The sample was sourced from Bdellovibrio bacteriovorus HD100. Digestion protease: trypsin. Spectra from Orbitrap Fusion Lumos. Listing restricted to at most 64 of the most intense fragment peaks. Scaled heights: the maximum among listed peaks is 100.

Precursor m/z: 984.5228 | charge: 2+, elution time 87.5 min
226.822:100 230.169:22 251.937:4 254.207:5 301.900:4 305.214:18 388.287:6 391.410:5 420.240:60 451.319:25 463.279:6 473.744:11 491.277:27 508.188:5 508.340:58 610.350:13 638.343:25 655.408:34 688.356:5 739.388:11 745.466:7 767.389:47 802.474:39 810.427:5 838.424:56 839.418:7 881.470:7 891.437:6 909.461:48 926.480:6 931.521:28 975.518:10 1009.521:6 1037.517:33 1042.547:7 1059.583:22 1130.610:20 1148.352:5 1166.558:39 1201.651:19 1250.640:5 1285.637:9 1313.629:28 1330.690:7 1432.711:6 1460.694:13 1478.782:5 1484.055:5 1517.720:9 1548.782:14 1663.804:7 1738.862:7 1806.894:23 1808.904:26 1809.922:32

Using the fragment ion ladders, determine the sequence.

Precursor record: m/z 984.5228 | charge 2+ | neutral mass 1967.031 Da.

Series: y; read from: C-terminus; start: water plus a proton (19.018):
y1 451.319: +432.301 = K(+304.21)
y2 508.340: +57.021 = G
y3 655.408: +147.068 = F
y4 802.474: +147.066 = F
y5 931.521: +129.047 = E
y6 1059.583: +128.062 = Q
y7 1130.610: +71.027 = A
y8 1201.651: +71.041 = A
y9 1330.690: +129.039 = E
y11 1548.782: +218.092 = perhaps A + F, or A + M(+15.99), or M + S (order unknown)
MH+ minus the last y ion: 419.26 = D with the terminal +304.21

Here is the b series, read from the N-terminus and starting from a proton (1.007):
b1 420.240: +419.233 = D with the terminal +304.21
b2 491.277: +71.037 = A
b3 638.343: +147.066 = F
b4 767.389: +129.046 = E
b5 838.424: +71.035 = A
b6 909.461: +71.037 = A
b7 1037.517: +128.056 = Q
b8 1166.558: +129.041 = E
b9 1313.629: +147.071 = F
b10 1460.694: +147.065 = F
b11 1517.720: +57.026 = G
Mass difference, last b ion to MH+ minus H2O: 432.31 = K(+304.21)

The spectrum is assigned to [TMTpro]-DAFEAAQEFFGK[TMTpro], calculated mass 1967.029 Da.

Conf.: high, 99%
Fragment ions: 451.319 -> y1; 508.340 -> y2; 655.408 -> y3; 802.474 -> y4; 931.521 -> y5; 1059.583 -> y6; 1130.610 -> y7; 1201.651 -> y8; 1330.690 -> y9; 739.388 -> y10 2+; 1548.782 -> y11; 420.240 -> b1; 491.277 -> b2; 638.343 -> b3; 767.389 -> b4; 838.424 -> b5; 909.461 -> b6; 1037.517 -> b7; 1166.558 -> b8; 1313.629 -> b9; 1460.694 -> b10; 1517.720 -> b11; 1042.547 -> y6-NH3; 463.279 -> a2; 610.350 -> a3; 810.427 -> a5; 881.470 -> a6; 1009.521 -> a7; 1285.637 -> a9; 1432.711 -> a10; 975.518 -> parent-H2O 2+; 305.214 -> whole tag